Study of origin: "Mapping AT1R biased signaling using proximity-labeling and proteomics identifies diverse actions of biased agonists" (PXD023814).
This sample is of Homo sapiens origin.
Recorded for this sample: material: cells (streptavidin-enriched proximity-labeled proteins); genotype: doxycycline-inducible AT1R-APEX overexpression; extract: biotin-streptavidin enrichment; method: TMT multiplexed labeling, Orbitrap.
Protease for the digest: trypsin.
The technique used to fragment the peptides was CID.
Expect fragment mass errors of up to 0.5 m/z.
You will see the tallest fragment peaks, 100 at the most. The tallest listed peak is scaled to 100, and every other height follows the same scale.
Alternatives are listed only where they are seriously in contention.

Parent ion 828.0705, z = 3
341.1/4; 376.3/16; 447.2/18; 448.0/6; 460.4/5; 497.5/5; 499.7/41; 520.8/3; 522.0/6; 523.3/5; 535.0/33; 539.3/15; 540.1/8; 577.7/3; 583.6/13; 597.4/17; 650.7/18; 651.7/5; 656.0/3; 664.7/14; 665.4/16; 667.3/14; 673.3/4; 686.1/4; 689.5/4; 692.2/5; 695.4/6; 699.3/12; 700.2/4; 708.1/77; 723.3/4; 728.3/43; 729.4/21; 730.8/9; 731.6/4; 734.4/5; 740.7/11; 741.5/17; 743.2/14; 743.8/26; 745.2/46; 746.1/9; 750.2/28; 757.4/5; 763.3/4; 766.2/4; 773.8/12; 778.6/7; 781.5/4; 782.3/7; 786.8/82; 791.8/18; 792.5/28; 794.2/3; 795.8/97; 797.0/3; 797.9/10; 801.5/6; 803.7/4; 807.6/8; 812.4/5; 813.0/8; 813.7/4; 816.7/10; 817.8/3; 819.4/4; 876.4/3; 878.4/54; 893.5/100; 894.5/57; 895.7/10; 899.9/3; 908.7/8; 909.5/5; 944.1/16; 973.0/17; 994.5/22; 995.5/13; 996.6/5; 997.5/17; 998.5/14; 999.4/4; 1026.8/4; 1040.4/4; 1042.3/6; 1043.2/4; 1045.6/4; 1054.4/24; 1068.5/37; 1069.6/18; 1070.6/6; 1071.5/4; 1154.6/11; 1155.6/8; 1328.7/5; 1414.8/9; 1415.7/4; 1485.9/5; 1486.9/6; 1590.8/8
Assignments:
y1 376.3
y2 539.3
y3 667.3
y5 893.5
y5^2+ 447.2
y6 994.5
y7 1154.6
y9 1414.8
y10 1485.9
y10^2+ 743.8
b2 460.4
b3 597.4
b4 728.3
b7 997.5
b7^2+ 499.7
b8 1068.5
b8^2+ 535.0
b9^2+ 583.6
b10 1328.7
b10^2+ 664.7
b11^2+ 745.2
b12^2+ 795.8
b14^2+ 908.7
b16^2+ 1054.4
y5-NH3 876.4
y10-H2O^2+ 734.4
y9-NH3^2+ or y9-H2O^2+ 699.3
y9^2+ or y16^3+ 708.1
b4 isotope 729.4
y5 isotope 894.5
y6 isotope 995.5
b7 isotope 998.5
b8 isotope 1069.6
y7 isotope 1155.6
y9 isotope 1415.7
Candidates, best first:
1. [+229.1629]-MVHMPGDAPYC[+57.0215]TPEQYK[+229.1629], 0.99
Precursor error: +0.0 ppm
Share of listed intensity explained: 59%
Bond coverage: 12 of 16
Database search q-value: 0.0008
Protein match: Acid-sensing ion channel 1 (ASIC1, P78348)
Protein's organism: Homo sapiens